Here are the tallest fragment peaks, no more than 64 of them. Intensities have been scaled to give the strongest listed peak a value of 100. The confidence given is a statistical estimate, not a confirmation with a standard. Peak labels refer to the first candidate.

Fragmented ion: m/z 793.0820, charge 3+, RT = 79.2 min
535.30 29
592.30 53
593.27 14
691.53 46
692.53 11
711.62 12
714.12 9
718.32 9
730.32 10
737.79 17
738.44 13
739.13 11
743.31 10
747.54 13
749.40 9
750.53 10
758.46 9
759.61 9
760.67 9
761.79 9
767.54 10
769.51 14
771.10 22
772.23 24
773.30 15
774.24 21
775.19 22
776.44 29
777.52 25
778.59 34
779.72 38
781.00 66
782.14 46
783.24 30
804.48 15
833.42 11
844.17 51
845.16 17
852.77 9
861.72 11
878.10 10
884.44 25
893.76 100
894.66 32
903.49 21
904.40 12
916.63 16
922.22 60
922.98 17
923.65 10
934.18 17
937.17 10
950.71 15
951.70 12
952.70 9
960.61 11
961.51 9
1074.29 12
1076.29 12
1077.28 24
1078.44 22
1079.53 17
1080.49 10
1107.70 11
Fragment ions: y5 = 535.30, y6 = 592.30, y7 = 691.53, y8 = 804.48, y9 = 903.49, y14^2+ = 747.54, y16^2+ = 861.72, b9 = 884.44, b16^2+ = 844.17, b17^2+ = 893.76, b18^2+ = 922.22, b19^2+ = 950.71, b15-H2O^2+ = 778.59, y6 isotope = 593.27, y7 isotope = 692.53, y9 isotope = 904.40
Assignment: LDVEAGAEVTFNEVVLVGGETTK
Estimated probability: 0.90
Modified residues: none | Elemental formula: C104H169N25O38 | Mass error: +7.6 ppm | Explained intensity: 39% | Bond coverage: 8 of 22 | Source protein: Large ribosomal subunit protein bL21 (rplU, Q8E4G1) | Location: 27-49 | Organism: Streptococcus agalactiae | Observed mass: 2376.224 Da | Residues the ladder does not order: L1-A7, E8-V9, T10-V14, E20-K23

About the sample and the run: Species listed for the study: Streptococcus agalactiae FSL S3-026 and Streptococcus dysgalactiae subsp. equisimilis SK1249. The study examines how the multidomain architecture of the Streptococcus dysgalactiae phage endolysin PlySK1249 (amidase, LysM binding and CHAP endopeptidase domains) contributes to lysis and how host cell wall proteases cleave it. LC-MS/MS was used for three purposes: peptidoglycan digests from the full enzyme and truncated constructs, gel bands of proteolysed endolysin, and size-exclusion fractions of a cell wall protein extract, to identify the proteases. Peptidoglycan digests were filtered (5 kDa) and C18-desalted; gel bands and FASP-digested fractions were trypsin-digested. Nano-LC C18 reversed phase, data-dependent HCD on Q Exactive Plus or Orbitrap Fusion. Proteins were proteolysed with trypsin. Fragments were measured at unit resolution, so match them within 0.5 m/z.